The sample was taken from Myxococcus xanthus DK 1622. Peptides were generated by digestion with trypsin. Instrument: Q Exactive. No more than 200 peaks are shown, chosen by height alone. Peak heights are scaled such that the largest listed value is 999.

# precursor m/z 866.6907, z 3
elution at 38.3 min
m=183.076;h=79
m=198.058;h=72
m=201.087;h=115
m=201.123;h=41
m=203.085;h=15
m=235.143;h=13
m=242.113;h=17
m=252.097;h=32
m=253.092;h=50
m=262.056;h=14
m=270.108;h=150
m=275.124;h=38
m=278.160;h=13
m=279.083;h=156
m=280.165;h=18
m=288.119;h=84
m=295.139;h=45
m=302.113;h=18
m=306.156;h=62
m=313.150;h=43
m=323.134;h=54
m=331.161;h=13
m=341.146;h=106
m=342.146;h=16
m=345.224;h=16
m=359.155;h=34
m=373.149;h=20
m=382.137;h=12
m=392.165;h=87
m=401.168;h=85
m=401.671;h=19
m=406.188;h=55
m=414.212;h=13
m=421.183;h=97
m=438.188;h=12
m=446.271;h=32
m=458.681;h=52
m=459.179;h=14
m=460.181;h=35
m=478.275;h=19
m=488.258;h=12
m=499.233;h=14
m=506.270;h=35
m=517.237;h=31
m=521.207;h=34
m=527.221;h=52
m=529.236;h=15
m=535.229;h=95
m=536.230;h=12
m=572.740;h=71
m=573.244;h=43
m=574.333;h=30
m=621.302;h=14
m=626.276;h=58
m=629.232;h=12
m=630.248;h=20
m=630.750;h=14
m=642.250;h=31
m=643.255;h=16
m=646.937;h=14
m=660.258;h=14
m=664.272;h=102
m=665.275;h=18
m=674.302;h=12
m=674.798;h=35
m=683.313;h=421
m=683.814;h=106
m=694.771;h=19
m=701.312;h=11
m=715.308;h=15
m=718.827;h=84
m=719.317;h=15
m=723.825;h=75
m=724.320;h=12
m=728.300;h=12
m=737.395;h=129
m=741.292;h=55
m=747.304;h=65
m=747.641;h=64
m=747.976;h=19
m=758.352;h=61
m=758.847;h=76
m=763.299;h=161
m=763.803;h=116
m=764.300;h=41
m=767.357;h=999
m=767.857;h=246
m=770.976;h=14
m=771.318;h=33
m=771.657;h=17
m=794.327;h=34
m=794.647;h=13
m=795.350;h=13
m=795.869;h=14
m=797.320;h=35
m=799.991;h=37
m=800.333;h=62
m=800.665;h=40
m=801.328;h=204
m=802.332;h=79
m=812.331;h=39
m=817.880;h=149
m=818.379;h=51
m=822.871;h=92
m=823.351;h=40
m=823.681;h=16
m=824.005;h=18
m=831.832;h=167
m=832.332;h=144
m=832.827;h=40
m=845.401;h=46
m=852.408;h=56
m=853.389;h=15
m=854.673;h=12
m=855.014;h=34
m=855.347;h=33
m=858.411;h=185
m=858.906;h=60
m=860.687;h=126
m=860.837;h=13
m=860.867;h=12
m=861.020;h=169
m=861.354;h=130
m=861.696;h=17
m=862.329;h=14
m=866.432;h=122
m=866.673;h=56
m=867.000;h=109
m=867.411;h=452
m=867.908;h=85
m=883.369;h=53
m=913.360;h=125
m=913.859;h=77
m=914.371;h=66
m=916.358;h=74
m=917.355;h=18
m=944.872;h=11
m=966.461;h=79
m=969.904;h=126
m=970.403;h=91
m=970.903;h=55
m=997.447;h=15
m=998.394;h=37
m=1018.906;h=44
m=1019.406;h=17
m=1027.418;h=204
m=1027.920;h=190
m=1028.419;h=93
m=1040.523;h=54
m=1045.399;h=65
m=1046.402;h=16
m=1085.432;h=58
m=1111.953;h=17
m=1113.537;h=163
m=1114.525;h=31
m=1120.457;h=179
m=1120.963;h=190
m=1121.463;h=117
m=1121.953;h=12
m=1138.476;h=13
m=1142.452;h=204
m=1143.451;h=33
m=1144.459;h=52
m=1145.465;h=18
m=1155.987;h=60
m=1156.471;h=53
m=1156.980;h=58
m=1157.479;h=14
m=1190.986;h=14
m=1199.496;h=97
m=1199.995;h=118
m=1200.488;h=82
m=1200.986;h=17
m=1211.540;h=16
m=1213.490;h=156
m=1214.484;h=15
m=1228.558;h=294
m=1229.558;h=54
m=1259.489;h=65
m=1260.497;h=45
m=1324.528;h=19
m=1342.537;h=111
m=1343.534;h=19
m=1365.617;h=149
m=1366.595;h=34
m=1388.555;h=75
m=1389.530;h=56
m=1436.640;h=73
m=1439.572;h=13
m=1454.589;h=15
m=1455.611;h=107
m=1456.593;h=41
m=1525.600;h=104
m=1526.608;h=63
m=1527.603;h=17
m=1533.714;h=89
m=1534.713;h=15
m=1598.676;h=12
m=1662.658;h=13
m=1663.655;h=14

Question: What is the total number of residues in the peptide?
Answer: A total of 21 residues.

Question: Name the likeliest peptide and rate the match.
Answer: EASAWDLYHHEDVEDHEEC[Carbamidomethyl]AR
Est. probability: 0.99
Competing matches: none in contention

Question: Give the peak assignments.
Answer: 406.188 y3, 535.229 y4, 664.272 y5, 801.328 y6, 401.168 y6^2, 916.358 y7, 458.681 y7^2, 1045.399 y8, 1144.459 y9, 572.740 y9^2, 1259.489 y10, 630.248 y10^2, 694.771 y11^2, 1525.600 y12, 763.299 y12^2, 1662.658 y13, 831.832 y13^2, 913.360 y14^2, 969.904 y15^2, 1027.418 y16^2, 1120.457 y17^2, 1155.987 y18^2, 1199.496 y19^2, 799.991 y19^3, 823.681 y20^3, 201.087 b2, 288.119 b3, 359.155 b4, 660.258 b6, 1454.589 b12, 392.165 y6-H2O^2, 1018.906 y16-NH3^2, 1111.953 y17-NH3^2, 1190.986 y19-NH3^2, 183.076 b2-H2O, 270.108 b3-H2O, 341.146 b4-H2O, 527.221 b5-H2O, 642.250 b6-H2O, 331.161 a4, 860.687 parent-H2O^3, 373.149 internal AWD, 382.137 internal HED, 414.212 internal LYH, 438.188 internal YHH, 460.181 internal SAWD, 529.236 internal DLYH, 342.146 b4-H2O M+1, 401.671 y6^2 M+1, 459.179 y7^2 M+1, 536.230 y4 M+1, 573.244 y9^2 M+1, 630.750 y10^2 M+1, 643.255 b6-H2O M+1, 665.275 y5 M+1, 763.803 y12^2 M+1, 764.300 y12^2 M+2, 802.332 y6 M+1, 832.332 y13^2 M+1, 832.827 y13^2 M+2, 861.020 parent-H2O^3 M+1, 861.354 parent-H2O^3 M+2, 913.859 y14^2 M+1, 917.355 y7 M+1, 970.403 y15^2 M+1, 970.903 y15^2 M+2, 1019.406 y16-NH3^2 M+1, 1027.920 y16^2 M+1, 1028.419 y16^2 M+2, 1046.402 y8 M+1, 1120.963 y17^2 M+1, 1121.463 y17^2 M+2, 1145.465 y9 M+1, 1199.995 y19^2 M+1, 1200.488 y19^2 M+2, 1200.986 y19^2 M+3, 1260.497 y10 M+1, 1526.608 y12 M+1, 1527.603 y12 M+2, 1663.655 y13 M+1
Probable second peptide in the scan: M[Oxidation]MLEAGSDAADYQC[Carbamidomethyl]R, 2+, precursor 867.35. Ions: 279.083 b2, 521.207 b4, 741.292 y5, 812.331 y6, 883.369 y7, 998.394 y8, 1085.432 y9, 1142.452 y10, 1213.490 y11, 1342.537 y12, 1455.611 y13